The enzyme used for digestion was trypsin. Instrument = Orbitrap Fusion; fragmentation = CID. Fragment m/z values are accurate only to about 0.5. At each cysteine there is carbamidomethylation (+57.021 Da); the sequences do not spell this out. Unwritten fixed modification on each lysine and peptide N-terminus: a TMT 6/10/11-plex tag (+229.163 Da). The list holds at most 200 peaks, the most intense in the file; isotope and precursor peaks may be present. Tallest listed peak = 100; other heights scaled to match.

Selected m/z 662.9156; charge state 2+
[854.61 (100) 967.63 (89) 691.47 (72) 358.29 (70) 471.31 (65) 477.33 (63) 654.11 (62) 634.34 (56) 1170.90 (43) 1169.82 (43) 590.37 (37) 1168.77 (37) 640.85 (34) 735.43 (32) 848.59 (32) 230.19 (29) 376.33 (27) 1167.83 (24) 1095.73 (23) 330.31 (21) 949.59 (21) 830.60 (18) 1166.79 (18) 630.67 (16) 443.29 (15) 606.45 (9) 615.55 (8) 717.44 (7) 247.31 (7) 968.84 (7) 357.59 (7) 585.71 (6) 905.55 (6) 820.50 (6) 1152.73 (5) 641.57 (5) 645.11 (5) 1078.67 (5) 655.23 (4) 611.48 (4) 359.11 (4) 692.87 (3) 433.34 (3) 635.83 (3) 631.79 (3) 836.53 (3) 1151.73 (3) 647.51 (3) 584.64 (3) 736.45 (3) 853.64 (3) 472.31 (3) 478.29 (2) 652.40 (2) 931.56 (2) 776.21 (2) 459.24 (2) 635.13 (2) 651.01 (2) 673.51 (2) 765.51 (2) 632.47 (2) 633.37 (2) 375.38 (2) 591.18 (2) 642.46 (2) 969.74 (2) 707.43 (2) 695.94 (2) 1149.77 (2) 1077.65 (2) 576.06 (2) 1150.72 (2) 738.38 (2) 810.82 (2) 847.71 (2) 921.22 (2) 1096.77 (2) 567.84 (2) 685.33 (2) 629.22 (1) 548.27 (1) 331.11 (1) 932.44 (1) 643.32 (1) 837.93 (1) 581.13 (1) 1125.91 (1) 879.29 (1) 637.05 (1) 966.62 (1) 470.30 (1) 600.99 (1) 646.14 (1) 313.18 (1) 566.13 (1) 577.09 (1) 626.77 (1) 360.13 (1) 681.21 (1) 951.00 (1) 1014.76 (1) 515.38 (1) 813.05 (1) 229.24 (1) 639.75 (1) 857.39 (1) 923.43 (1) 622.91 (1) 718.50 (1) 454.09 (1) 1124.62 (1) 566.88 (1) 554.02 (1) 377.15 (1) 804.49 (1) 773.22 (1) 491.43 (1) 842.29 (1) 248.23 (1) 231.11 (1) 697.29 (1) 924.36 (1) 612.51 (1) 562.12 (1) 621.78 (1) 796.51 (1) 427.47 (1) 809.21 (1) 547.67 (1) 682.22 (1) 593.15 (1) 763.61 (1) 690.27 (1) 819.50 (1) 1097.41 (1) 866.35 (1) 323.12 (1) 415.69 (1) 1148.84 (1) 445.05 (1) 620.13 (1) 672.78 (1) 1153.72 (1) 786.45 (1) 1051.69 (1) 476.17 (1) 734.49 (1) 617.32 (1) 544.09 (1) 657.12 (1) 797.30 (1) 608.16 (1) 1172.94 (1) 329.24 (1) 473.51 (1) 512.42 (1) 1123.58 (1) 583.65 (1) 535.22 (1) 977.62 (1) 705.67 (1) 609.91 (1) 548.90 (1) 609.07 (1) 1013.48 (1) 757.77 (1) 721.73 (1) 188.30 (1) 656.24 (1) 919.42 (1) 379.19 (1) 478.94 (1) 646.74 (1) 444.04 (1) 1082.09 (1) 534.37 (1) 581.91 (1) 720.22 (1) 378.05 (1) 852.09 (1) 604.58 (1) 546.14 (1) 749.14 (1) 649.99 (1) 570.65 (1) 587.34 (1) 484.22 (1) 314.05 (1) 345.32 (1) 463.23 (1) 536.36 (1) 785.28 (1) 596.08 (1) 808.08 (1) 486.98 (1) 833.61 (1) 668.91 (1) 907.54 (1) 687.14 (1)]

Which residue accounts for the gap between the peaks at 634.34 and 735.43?
Observed 101.09, residue mass 101.05, matched to threonine (T).

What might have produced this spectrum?
QLYTITK [firm, 99%]

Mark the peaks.
mz,ion
376.33,y1
477.33,y2
590.37,y3
691.47,y4
854.61,y5
967.63,y6
358.29,b1
471.31,b2
634.34,b3
735.43,b4
848.59,b5
949.59,b6
459.24,y2-H2O
673.51,y4-H2O
836.53,y5-H2O
717.44,b4-H2O
830.60,b5-H2O
931.56,b6-H2O
330.31,a1
443.29,a2
606.45,a3
820.50,a5
654.11,prec-H2O²⁺
359.11,b1 M+1
377.15,y1 M+1
472.31,b2 M+1
478.29,y2 M+1
591.18,y3 M+1
718.50,b4-H2O M+1
736.45,b4 M+1
932.44,b6-H2O M+1

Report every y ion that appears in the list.
y1, y2, y3, y4, y5 and y6.

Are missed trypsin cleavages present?
None.